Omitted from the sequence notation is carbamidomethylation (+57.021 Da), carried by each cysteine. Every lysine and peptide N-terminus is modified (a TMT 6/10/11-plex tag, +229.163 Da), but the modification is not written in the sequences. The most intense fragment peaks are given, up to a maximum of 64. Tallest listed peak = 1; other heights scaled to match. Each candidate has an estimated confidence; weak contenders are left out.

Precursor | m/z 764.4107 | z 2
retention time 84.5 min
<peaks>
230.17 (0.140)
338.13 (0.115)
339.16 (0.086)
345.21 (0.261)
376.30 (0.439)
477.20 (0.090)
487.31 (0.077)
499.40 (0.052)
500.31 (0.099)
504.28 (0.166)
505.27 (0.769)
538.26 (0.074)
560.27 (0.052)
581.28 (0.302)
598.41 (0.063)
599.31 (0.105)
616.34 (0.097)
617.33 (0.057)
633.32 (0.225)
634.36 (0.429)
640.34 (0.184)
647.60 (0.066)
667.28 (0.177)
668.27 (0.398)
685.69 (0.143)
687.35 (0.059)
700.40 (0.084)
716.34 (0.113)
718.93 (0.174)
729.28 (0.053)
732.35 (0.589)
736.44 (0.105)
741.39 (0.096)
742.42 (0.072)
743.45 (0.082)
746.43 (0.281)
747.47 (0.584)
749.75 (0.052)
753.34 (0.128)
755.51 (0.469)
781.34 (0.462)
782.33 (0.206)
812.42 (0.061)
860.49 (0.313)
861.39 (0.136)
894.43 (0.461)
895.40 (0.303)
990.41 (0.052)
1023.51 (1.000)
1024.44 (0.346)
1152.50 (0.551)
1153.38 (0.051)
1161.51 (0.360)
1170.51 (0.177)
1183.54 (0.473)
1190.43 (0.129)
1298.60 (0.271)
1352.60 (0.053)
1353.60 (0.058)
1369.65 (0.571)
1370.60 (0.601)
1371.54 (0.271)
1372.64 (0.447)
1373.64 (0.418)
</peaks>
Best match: DCYLLEEK (0.99)
PTMs: only the fixed ones | Monoisotopic mass: 1526.8056 Da | Mass error: +0.8 ppm | From protein: Afadin- and alpha-actinin-binding protein (SSX2IP, Q9Y2D8) | Location: 422-429 | Organism: Homo sapiens | Precursor neutral mass: 1526.807 Da
Peak labels: 376.30 y_1, 505.27 y_2, 634.36 y_3, 747.47 y_4, 860.49 y_5, 1183.54 y_7, 345.21 b_1, 668.27 b_3, 781.34 b_4, 894.43 b_5, 1152.50 b_7, 616.34 y_3-H2O, 729.28 y_4-H2O, 477.20 a_2, 640.34 a_3, 753.34 a_4, 1023.51 y_6 or b_6, 755.51 precursor-H2O^2, 782.33 b_4 M+1, 861.39 y_5 M+1, 895.40 b_5 M+1, 1153.38 b_7 M+1

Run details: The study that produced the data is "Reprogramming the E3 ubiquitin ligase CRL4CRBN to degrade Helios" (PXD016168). Sample from Homo sapiens. Enzyme used for proteolysis: trypsin. Instrument used: Orbitrap Fusion Lumos. Fragmentation used: CID. Fragment tolerance: 0.5 m/z.